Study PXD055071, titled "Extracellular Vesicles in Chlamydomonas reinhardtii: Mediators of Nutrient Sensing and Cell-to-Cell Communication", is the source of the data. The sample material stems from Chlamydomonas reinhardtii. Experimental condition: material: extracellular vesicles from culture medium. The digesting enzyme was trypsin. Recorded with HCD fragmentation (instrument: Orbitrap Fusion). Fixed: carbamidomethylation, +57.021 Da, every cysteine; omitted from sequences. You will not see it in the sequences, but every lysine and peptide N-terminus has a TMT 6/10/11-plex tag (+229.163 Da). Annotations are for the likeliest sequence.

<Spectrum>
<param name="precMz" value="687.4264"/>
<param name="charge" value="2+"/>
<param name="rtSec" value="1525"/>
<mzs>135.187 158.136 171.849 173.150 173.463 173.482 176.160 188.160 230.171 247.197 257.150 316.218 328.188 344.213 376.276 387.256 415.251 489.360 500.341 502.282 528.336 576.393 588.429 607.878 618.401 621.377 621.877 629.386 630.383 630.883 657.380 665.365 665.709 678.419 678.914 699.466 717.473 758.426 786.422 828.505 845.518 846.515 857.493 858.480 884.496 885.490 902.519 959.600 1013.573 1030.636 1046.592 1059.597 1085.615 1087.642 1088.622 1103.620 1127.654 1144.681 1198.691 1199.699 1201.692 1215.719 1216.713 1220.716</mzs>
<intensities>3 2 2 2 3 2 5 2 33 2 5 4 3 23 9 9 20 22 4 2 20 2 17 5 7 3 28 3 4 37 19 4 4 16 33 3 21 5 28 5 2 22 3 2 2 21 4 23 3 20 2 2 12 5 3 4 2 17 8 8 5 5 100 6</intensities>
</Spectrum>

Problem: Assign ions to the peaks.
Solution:
y2 +KL: 489.360
y3 +V: 588.429
y4 +E: 717.473
y5 +E: 846.515
y6 +L: 959.600
y7 +A: 1030.636
b1 +N: 344.213
b2 +A: 415.251
b3 +L: 528.336
b4 +E: 657.380
b5 +E: 786.422
b6 +V: 885.490
b7(2+) +K: 621.877
y4-H2O: 699.466
y5-H2O: 828.505
a1: 316.218
a2: 387.256
a3: 500.341
a4: 629.386
a5: 758.426
a6: 857.493
p-H2O(2+): 678.419
p-NH3(2+): 678.914
whole tag: 230.171

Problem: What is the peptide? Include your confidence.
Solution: NALEEVKL
ID confidence: 0.99

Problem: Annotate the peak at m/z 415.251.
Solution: m/z 415.251 is assigned as b2, that is, the first 2 residues (NA), charge 1+.

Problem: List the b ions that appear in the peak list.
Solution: b1, b2, b3, b4, b5, b6 and b7.

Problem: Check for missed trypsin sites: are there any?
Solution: The count is 1, after K7.

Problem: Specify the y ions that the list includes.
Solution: y2, y3, y4, y5, y6 and y7.